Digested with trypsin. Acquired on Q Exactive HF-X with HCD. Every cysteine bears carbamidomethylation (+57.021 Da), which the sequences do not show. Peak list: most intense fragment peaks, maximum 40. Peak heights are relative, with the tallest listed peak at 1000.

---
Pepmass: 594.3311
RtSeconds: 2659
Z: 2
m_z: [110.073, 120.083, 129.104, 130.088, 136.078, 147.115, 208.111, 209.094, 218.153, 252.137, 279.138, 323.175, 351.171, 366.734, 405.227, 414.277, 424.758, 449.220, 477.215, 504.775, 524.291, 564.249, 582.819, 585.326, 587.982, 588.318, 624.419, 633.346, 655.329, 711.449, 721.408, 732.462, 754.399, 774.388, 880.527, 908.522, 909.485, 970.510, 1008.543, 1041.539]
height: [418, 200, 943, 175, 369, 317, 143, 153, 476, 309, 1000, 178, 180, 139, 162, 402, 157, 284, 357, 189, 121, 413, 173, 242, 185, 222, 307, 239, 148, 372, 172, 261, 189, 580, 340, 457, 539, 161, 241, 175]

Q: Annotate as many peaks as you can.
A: [(110.073, "imm(H)"), (129.104, "y1-H2O+"), (130.088, "y1-NH3+"), (147.115, "y1+"), (218.153, "y2+"), (414.277, "y4+"), (424.758, "y8++"), (449.220, "a4+"), (477.215, "b4+"), (564.249, "b5+"), (585.326, "parent-H2O++"), (624.419, "y6+"), (711.449, "y7+"), (774.388, "b7+"), (970.510, "b9+")]

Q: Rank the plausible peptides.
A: [-17.0265]-QDLHSPLPVAK, probability 0.99